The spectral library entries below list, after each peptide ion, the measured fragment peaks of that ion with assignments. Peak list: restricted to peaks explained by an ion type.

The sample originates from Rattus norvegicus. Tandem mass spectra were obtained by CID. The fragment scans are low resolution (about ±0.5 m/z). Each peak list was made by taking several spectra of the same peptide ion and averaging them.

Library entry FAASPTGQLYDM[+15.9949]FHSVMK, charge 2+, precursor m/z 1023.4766
ion 464.40: 176 "y4"
ion 742.40: 89 "b8-H2O"
ion 748.50: 92 "y6"
ion 835.70: 999 "y14^2+"
ion 855.50: 126 "b9-H2O"
ion 879.20: 583 "y15^2+"
ion 895.50: 445 "y7"
ion 896.40: 226 "y7 iso1"
ion 914.70: 250 "y16^2+"
ion 1010.50: 299 "y8"
ion 1011.60: 108 "y8 iso1"
ion 1151.50: 279 "b11"
ion 1152.60: 150 "b11 iso1"
ion 1173.50: 370 "y9"
ion 1174.50: 211 "y9 iso1"
ion 1286.60: 298 "y10"
ion 1287.70: 133 "y10 iso1"
ion 1471.70: 136 "y12"
ion 1472.70: 97 "y12 iso1"
ion 1582.80: 151 "b14"
ion 1583.80: 117 "b14 iso1"
ion 1669.80: 263 "y14 or b15"
Conf.: 98%

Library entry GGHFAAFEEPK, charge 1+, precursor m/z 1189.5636
ion 541.30: 95 "b6"
ion 542.40: 23 "b6 iso1"
ion 649.40: 44 "y5"
ion 650.50: 15 "y5 iso1"
ion 688.40: 142 "b7"
ion 689.40: 45 "b7 iso1"
ion 720.40: 46 "y6"
ion 721.50: 14 "y6 iso1"
ion 791.40: 41 "y7"
ion 792.50: 15 "y7 iso1"
ion 799.40: 102 "b8-H2O"
ion 800.40: 38 "b8-H2O iso1"
ion 817.40: 248 "b8"
ion 818.40: 91 "b8 iso1"
ion 918.40: 113 "a9"
ion 928.40: 152 "b9-H2O"
ion 929.50: 69 "b9-H2O iso1"
ion 938.50: 50 "y8"
ion 939.50: 23 "y8 iso1"
ion 946.40: 999 "b9"
ion 947.40: 413 "b9 iso1"
ion 1171.50: 116 "parent-H2O"
Conf.: 99%

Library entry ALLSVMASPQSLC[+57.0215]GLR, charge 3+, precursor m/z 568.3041
ion 345.40: 131 "y3"
ion 466.00: 525 "y8^2+"
ion 484.30: 184 "b5"
ion 505.30: 411 "y4"
ion 509.30: 999 "y9^2+"
ion 544.70: 498 "y10^2+"
ion 599.90: 219 "b12^2+"
ion 610.30: 746 "y11^2+"
ion 615.30: 145 "b6"
ion 618.50: 133 "y5"
ion 668.40: 159 "b7-H2O"
ion 679.80: 146 "b13^2+"
ion 686.30: 433 "b7"
ion 703.40: 203 "y13^2+"
ion 705.40: 179 "y6"
ion 759.80: 363 "y14^2+"
Conf.: 99%

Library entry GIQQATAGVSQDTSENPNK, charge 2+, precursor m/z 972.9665
ion 358.20: 120 "y3"
ion 472.20: 143 "y4"
ion 498.20: 56 "b5"
ion 599.20: 53 "b6"
ion 652.30: 111 "b7-H2O"
ion 670.30: 110 "b7"
ion 710.40: 64 "b8-NH3"
ion 727.40: 41 "b8"
ion 789.40: 104 "y7"
ion 790.40: 54 "y7 iso1"
ion 808.40: 280 "b9-H2O"
ion 826.40: 360 "b9"
ion 827.30: 97 "b9 iso1"
ion 887.90: 96 "y17^2+"
ion 895.30: 46 "b10-H2O"
ion 904.50: 153 "y8"
ion 905.50: 46 "y8 iso1"
ion 913.40: 67 "b10"
ion 1032.50: 154 "y9"
ion 1119.50: 999 "y10"
ion 1120.50: 344 "y10 iso1"
ion 1218.50: 107 "y11"
ion 1219.40: 75 "y11 iso1"
ion 1239.50: 42 "b13-H2O"
ion 1257.60: 68 "b13"
ion 1275.50: 585 "y12"
ion 1276.50: 247 "y12 iso1"
ion 1346.60: 152 "y13"
ion 1347.40: 90 "y13 iso1"
ion 1447.50: 168 "y14"
ion 1448.60: 138 "y14 iso1"
ion 1455.50: 76 "b15-H2O"
ion 1473.50: 157 "b15"
ion 1474.70: 95 "b15 iso1"
ion 1569.70: 55 "b16-H2O"
ion 1570.50: 53 "b16-H2O iso1"
ion 1587.60: 211 "b16"
ion 1588.60: 97 "b16 iso1"
Conf.: 99%

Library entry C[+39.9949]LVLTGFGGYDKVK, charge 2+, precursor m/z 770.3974
ion 356.10: 232 "b3"
ion 374.30: 130 "y3"
ion 469.10: 121 "b4"
ion 489.30: 58 "y4"
ion 536.50: 295 "y10^2+"
ion 552.20: 118 "b5-H2O"
ion 570.30: 206 "b5"
ion 571.30: 55 "b5 iso1"
ion 593.00: 385 "y11^2+"
ion 609.20: 291 "b6-H2O"
ion 610.20: 89 "b6-H2O iso1"
ion 627.30: 52 "b6"
ion 642.50: 112 "y12^2+"
ion 652.40: 51 "y5"
ion 691.40: 49 "y6-H2O"
ion 709.40: 164 "y6"
ion 710.50: 52 "y6 iso1"
ion 756.40: 57 "b7-H2O"
ion 761.20: 371 "parent-H2O^2+"
ion 871.40: 54 "b9-NH3"
ion 913.50: 271 "y8"
ion 914.50: 124 "y8 iso1"
ion 952.40: 90 "y9-H2O"
ion 970.40: 999 "y9"
ion 971.40: 404 "y9 iso1"
ion 1071.50: 680 "y10"
ion 1072.50: 320 "y10 iso1"
ion 1184.60: 125 "y11"
ion 1185.60: 62 "y11 iso1"
ion 1393.60: 231 "b13"
ion 1394.60: 163 "b13 iso1"
Conf.: 99%